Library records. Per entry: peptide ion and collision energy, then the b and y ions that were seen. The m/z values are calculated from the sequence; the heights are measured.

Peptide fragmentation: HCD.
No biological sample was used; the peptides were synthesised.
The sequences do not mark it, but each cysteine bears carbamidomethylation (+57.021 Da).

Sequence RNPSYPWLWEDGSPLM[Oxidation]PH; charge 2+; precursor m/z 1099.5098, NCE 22
Mz 253.130 | rel 1.00 | label y2
Mz 271.151 | rel 0.11 | label b2
Mz 400.165 | rel 0.07 | label y3
Mz 610.302 | rel 0.29 | label y5
Mz 618.299 | rel 0.36 | label b5
Mz 754.355 | rel 0.58 | label y7
Mz 869.382 | rel 0.18 | label y8
Mz 901.432 | rel 0.08 | label b7
Mz 973.449 | rel 0.21 | label b16 2+
Mz 1014.516 | rel 0.20 | label b8
Mz 1184.504 | rel 0.11 | label y10
Mz 1200.595 | rel 0.08 | label b9
Mz 1444.664 | rel 0.38 | label b11
Mz 1580.720 | rel 0.10 | label y13
Mz 1588.718 | rel 0.23 | label b13
Mz 1945.890 | rel 0.26 | label b16

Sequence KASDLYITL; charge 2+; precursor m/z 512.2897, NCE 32
Mz 132.102 | rel 0.47 | label y1
Mz 233.150 | rel 1.00 | label y2
Mz 402.198 | rel 0.13 | label b4
Mz 446.742 | rel 0.04 | label b8 2+
Mz 515.282 | rel 0.35 | label b5
Mz 678.346 | rel 0.89 | label b6
Mz 791.430 | rel 0.51 | label b7
Mz 892.477 | rel 0.09 | label b8

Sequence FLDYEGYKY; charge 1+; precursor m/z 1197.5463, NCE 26
Mz 261.160 | rel 0.06 | label b2
Mz 310.176 | rel 0.35 | label y2
Mz 376.187 | rel 0.31 | label b3
Mz 473.239 | rel 0.17 | label y3
Mz 530.261 | rel 0.93 | label y4
Mz 539.250 | rel 0.14 | label b4
Mz 659.304 | rel 0.39 | label y5
Mz 668.293 | rel 0.31 | label b5
Mz 725.314 | rel 0.59 | label b6
Mz 822.367 | rel 0.86 | label y6
Mz 888.377 | rel 1.00 | label b7
Mz 937.394 | rel 0.43 | label y7
Mz 1016.472 | rel 0.51 | label b8
Mz 1050.478 | rel 0.06 | label y8

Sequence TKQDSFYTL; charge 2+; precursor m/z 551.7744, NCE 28
Mz 132.102 | rel 0.40 | label y1
Mz 230.150 | rel 0.18 | label b2
Mz 233.150 | rel 1.00 | label y2
Mz 237.121 | rel 0.07 | label b4 2+
Mz 354.172 | rel 0.02 | label b6 2+
Mz 358.208 | rel 0.07 | label b3
Mz 396.213 | rel 0.06 | label y3
Mz 435.703 | rel 0.04 | label b7 2+
Mz 473.235 | rel 0.11 | label b4
Mz 486.227 | rel 0.14 | label b8 2+
Mz 543.281 | rel 0.15 | label y4
Mz 560.267 | rel 0.08 | label b5
Mz 630.313 | rel 0.01 | label y5
Mz 707.336 | rel 0.36 | label b6
Mz 745.340 | rel 0.01 | label y6
Mz 870.399 | rel 0.59 | label b7
Mz 873.399 | rel 0.02 | label y7
Mz 971.447 | rel 0.25 | label b8
Mz 1001.494 | rel 0.02 | label y8

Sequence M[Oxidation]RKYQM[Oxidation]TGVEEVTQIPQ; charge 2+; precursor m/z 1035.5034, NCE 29
Mz 147.076 | rel 0.10 | label y1
Mz 244.129 | rel 1.00 | label y2
Mz 357.213 | rel 0.06 | label y3
Mz 628.792 | rel 0.04 | label b10 2+
Mz 693.313 | rel 0.07 | label b11 2+
Mz 742.847 | rel 0.19 | label b12 2+
Mz 793.371 | rel 0.12 | label b13 2+
Mz 857.400 | rel 0.50 | label b14 2+
Mz 913.942 | rel 0.44 | label b15 2+
Mz 1385.619 | rel 0.04 | label b11
Mz 1484.687 | rel 0.05 | label b12
Mz 1585.735 | rel 0.05 | label b13
Mz 1713.793 | rel 0.03 | label b14
Mz 1826.878 | rel 0.19 | label b15

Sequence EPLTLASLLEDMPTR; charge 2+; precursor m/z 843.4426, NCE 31
Mz 175.119 | rel 0.06 | label y1
Mz 227.103 | rel 0.08 | label b2
Mz 276.167 | rel 0.02 | label y2
Mz 340.187 | rel 0.04 | label b3
Mz 373.219 | rel 0.22 | label y3
Mz 441.234 | rel 0.08 | label b4
Mz 504.260 | rel 0.63 | label y4
Mz 554.318 | rel 0.04 | label b5
Mz 619.287 | rel 0.18 | label y5
Mz 625.356 | rel 0.04 | label b6
Mz 748.329 | rel 0.26 | label y6
Mz 861.413 | rel 0.42 | label y7
Mz 974.498 | rel 0.30 | label y8
Mz 1061.530 | rel 0.89 | label y9
Mz 1132.567 | rel 1.00 | label y10
Mz 1245.651 | rel 0.38 | label y11
Mz 1346.698 | rel 0.29 | label y12
Mz 1459.782 | rel 0.10 | label y13

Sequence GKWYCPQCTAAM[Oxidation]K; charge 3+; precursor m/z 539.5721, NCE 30
Mz 147.113 | rel 0.20 | label y1
Mz 186.124 | rel 0.32 | label b2
Mz 294.148 | rel 0.22 | label y2
Mz 348.152 | rel 0.05 | label b5 2+
Mz 349.154 | rel 0.05 | label y6 2+
Mz 365.185 | rel 0.32 | label y3
Mz 396.679 | rel 0.03 | label b6 2+
Mz 413.183 | rel 0.04 | label y7 2+
Mz 436.222 | rel 0.35 | label y4
Mz 460.708 | rel 0.10 | label b7 2+
Mz 461.710 | rel 0.86 | label y8 2+
Mz 535.266 | rel 0.56 | label b4
Mz 537.270 | rel 0.63 | label y5
Mz 541.725 | rel 0.33 | label y9 2+
Mz 695.297 | rel 0.87 | label b5
Mz 697.301 | rel 1.00 | label y6
Mz 825.359 | rel 0.09 | label y7
Mz 920.408 | rel 0.14 | label b7
Mz 922.412 | rel 0.24 | label y8

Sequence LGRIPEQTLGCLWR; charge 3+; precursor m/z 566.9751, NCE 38
Mz 171.113 | rel 0.02 | label b2
Mz 175.119 | rel 0.18 | label y1
Mz 220.653 | rel 0.01 | label b4 2+
Mz 269.179 | rel 0.07 | label b5 2+
Mz 317.660 | rel 0.02 | label y4 2+
Mz 327.214 | rel 0.20 | label b3
Mz 333.700 | rel 0.06 | label b6 2+
Mz 346.171 | rel 0.01 | label y5 2+
Mz 361.198 | rel 0.12 | label y2
Mz 397.730 | rel 0.05 | label b7 2+
Mz 440.298 | rel 0.17 | label b4
Mz 448.253 | rel 0.03 | label b8 2+
Mz 474.282 | rel 0.13 | label y3
Mz 537.351 | rel 0.01 | label b5
Mz 630.314 | rel 0.01 | label y10 2+
Mz 634.313 | rel 0.14 | label y4
Mz 666.393 | rel 0.34 | label b6
Mz 691.334 | rel 1.00 | label y5
Mz 764.906 | rel 0.01 | label y12 2+
Mz 793.417 | rel 0.04 | label y13 2+
Mz 794.452 | rel 0.15 | label b7
Mz 804.419 | rel 0.29 | label y6
Mz 895.500 | rel 0.08 | label b8
Mz 905.466 | rel 0.19 | label y7
Mz 1008.584 | rel 0.01 | label b9
Mz 1033.525 | rel 0.02 | label y8
Mz 1065.605 | rel 0.01 | label b10
Mz 1162.567 | rel 0.01 | label y9
Mz 1225.636 | rel 0.01 | label b11
Mz 1259.620 | rel 0.01 | label y10

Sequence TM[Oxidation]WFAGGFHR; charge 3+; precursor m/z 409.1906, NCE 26
Mz 156.593 | rel 0.08 | label y2 2+
Mz 175.119 | rel 0.24 | label y1
Mz 230.127 | rel 0.08 | label y3 2+
Mz 249.090 | rel 0.29 | label b2
Mz 258.638 | rel 0.13 | label y4 2+
Mz 287.148 | rel 0.23 | label y5 2+
Mz 312.178 | rel 0.31 | label y2
Mz 396.201 | rel 0.17 | label y7 2+
Mz 435.170 | rel 0.12 | label b3
Mz 459.246 | rel 0.17 | label y3
Mz 489.241 | rel 0.23 | label y8 2+
Mz 516.268 | rel 0.20 | label y4
Mz 573.289 | rel 0.77 | label y5
Mz 582.238 | rel 0.12 | label b4
Mz 644.326 | rel 1.00 | label y6
Mz 791.395 | rel 0.41 | label y7

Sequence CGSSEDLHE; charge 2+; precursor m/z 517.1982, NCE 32
Mz 218.059 | rel 0.25 | label b2
Mz 285.119 | rel 1.00 | label y2
Mz 305.091 | rel 0.31 | label b3
Mz 513.230 | rel 0.56 | label y4
Mz 729.305 | rel 0.30 | label y6
Mz 816.337 | rel 0.30 | label y7
Mz 873.358 | rel 0.31 | label y8

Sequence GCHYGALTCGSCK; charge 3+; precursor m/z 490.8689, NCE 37
Mz 147.113 | rel 0.34 | label y1
Mz 218.059 | rel 0.15 | label b2
Mz 306.117 | rel 0.16 | label y5 2+
Mz 307.143 | rel 0.61 | label y2
Mz 355.118 | rel 0.45 | label b3
Mz 356.641 | rel 0.05 | label y6 2+
Mz 394.175 | rel 0.36 | label y3
Mz 430.690 | rel 0.04 | label b8 2+
Mz 451.197 | rel 0.99 | label y4
Mz 518.182 | rel 0.16 | label b4
Mz 575.203 | rel 0.26 | label b5
Mz 611.228 | rel 1.00 | label y5
Mz 646.240 | rel 0.77 | label b6
Mz 712.275 | rel 0.49 | label y6
Mz 759.324 | rel 0.17 | label b7

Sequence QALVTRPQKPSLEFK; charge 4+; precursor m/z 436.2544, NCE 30
Mz 147.113 | rel 0.41 | label y1
Mz 200.103 | rel 0.07 | label b2
Mz 294.181 | rel 0.69 | label y2
Mz 313.187 | rel 0.03 | label b3
Mz 360.700 | rel 0.78 | label y6 2+
Mz 410.572 | rel 0.07 | label y10 3+
Mz 423.224 | rel 0.12 | label y3
Mz 444.254 | rel 0.77 | label y11 3+
Mz 477.277 | rel 0.94 | label y12 3+
Mz 514.972 | rel 0.29 | label y13 3+
Mz 532.635 | rel 0.09 | label b14 3+
Mz 536.308 | rel 0.15 | label y4
Mz 537.303 | rel 0.17 | label y9 2+
Mz 538.651 | rel 0.04 | label y14 3+
Mz 615.354 | rel 0.07 | label y10 2+
Mz 623.340 | rel 0.28 | label y5
Mz 660.393 | rel 0.15 | label b12 2+
Mz 665.878 | rel 1.00 | label y11 2+
Mz 715.412 | rel 0.58 | label y12 2+
Mz 720.393 | rel 0.78 | label y6
Mz 771.954 | rel 0.04 | label y13 2+
Mz 848.488 | rel 0.04 | label y7
Mz 1073.599 | rel 0.03 | label y9

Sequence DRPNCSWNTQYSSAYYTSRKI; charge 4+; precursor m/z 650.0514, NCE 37
Mz 132.102 | rel 0.34 | label y1
Mz 260.197 | rel 0.21 | label y2
Mz 272.135 | rel 0.41 | label b2
Mz 322.134 | rel 0.19 | label b5 2+
Mz 384.224 | rel 0.16 | label y6 2+
Mz 483.231 | rel 0.46 | label b4
Mz 503.330 | rel 0.31 | label y4
Mz 566.235 | rel 0.26 | label b9 2+
Mz 588.306 | rel 0.23 | label y10 2+
Mz 604.378 | rel 0.86 | label y5
Mz 643.262 | rel 0.36 | label b5
Mz 730.294 | rel 0.67 | label b6
Mz 767.441 | rel 1.00 | label y6
Mz 841.413 | rel 0.18 | label y14 2+
Mz 916.373 | rel 0.32 | label b7
Mz 930.504 | rel 0.60 | label y7
Mz 1001.541 | rel 0.32 | label y8
Mz 1030.416 | rel 0.20 | label b8
Mz 1088.573 | rel 0.30 | label y9
Mz 1175.605 | rel 0.35 | label y10
Mz 1338.669 | rel 0.25 | label y11